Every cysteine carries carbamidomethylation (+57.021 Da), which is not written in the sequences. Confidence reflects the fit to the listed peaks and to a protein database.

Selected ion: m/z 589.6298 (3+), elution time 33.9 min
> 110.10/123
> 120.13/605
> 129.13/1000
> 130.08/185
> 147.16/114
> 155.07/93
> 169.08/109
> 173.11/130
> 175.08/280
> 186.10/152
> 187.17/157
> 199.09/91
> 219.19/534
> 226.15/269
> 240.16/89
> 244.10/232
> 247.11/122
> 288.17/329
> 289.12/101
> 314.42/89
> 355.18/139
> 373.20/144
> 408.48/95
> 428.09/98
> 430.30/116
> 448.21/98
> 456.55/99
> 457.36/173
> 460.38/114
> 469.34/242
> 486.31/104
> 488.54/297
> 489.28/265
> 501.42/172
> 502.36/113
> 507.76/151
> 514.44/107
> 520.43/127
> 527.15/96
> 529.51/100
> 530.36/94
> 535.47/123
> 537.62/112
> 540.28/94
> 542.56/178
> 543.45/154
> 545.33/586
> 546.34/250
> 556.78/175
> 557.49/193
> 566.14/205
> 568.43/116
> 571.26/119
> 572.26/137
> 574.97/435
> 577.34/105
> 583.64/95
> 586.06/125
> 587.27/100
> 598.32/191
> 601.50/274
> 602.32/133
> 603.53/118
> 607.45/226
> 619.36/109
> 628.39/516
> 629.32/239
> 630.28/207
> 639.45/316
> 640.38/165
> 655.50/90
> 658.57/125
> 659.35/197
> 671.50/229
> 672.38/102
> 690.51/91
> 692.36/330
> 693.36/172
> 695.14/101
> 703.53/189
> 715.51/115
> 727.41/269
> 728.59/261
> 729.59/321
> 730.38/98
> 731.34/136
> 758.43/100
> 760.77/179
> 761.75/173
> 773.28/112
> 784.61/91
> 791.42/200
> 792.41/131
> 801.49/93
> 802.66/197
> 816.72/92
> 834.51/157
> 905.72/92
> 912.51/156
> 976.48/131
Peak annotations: 120.13 is Imm-F, 175.08 is y1, 219.19 is a2, 247.11 is b2, 288.17 is y2, 460.38 is y8^2, 545.33 is y5, 574.97 is y11^2, 619.36 is b5, 639.45 is y12^2, 692.36 is y6, 693.36 is y6 M+1, 703.53 is y13^2, 791.42 is y7 or b7, 834.51 is y15^2, 976.48 is b9 or y9
Top hit: VFDKEGN[+0.9840]GKVM[+15.9949]GAELR
Probability: 0.85
Modified residues: deamidation on N7 and oxidation on M11
Calculated mass: 1765.8669 Da
Explained intensity: 25%
Backbone bonds with an ion: 10 of 15
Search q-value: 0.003
Protein match: Myosin light chain 6B (Myl6b, Q8CI43)
Neutral mass: 1765.868 Da
Order taken from the database: G6-G8, K9-V10, G12-E14

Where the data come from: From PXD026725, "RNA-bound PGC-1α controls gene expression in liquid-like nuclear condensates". Derived from Mus musculus. Protease for the digest: trypsin. MS2 resolution: low (0.5 m/z tolerance).